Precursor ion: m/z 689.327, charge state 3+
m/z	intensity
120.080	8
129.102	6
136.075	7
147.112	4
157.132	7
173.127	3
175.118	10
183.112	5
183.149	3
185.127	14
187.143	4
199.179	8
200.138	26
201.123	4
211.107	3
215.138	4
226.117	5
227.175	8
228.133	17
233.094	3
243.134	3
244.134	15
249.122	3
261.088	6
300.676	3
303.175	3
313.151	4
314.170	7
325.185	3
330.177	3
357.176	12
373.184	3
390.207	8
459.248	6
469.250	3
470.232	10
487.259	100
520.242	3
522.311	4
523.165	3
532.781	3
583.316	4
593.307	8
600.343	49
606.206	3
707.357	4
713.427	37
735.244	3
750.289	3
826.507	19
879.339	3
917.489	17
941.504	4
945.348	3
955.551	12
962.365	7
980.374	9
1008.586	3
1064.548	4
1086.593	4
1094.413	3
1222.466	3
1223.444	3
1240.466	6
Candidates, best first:
  NLEYDDETMELILPSGAR: high, 99%
Modified residues: none; Matched intensity: 75%; Bonds covered: 14 of 17; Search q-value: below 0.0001; Source protein: Cytoplasmic 60S subunit biogenesis factor ZNF622 (ZNF622, Q969S3); Protein's organism: Homo sapiens; Precursor neutral mass: 2064.959 Da
Assignments: y5 at 487.26, y6 at 600.34, y7 at 713.43, a2 at 200.14, y8 at 826.51, b2 at 228.13, y5++ at 244.13, b3 at 357.18, y9 at 955.55, y5-NH3 at 470.23, y1 at 175.12, b8 at 980.37, int. LI at 227.18, int. LI-CO at 199.18, y4 at 390.21, b8-H2O at 962.37, immonium Y at 136.08, int. ME at 261.09, b10 at 1240.47, int. PSGA at 313.15, y13-H2O++ at 707.36, y6-NH3 at 583.32, y10 at 1086.59, int. LE-CO at 215.14, int. LE at 243.13, y4-NH3 at 373.18, b10-NH3 at 1223.44, y5-H2O at 469.25, b4 at 520.24, int. TM at 233.09, y3 at 303.18, b2-NH3 at 211.11, b7 at 879.34, y6++ at 300.68, int. EYDD at 523.17, b6 at 750.29

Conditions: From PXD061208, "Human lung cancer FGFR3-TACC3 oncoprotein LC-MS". Species sampled: Homo sapiens. Proteins were digested with trypsin. Run on Orbitrap Exploris 480, fragmented with HCD.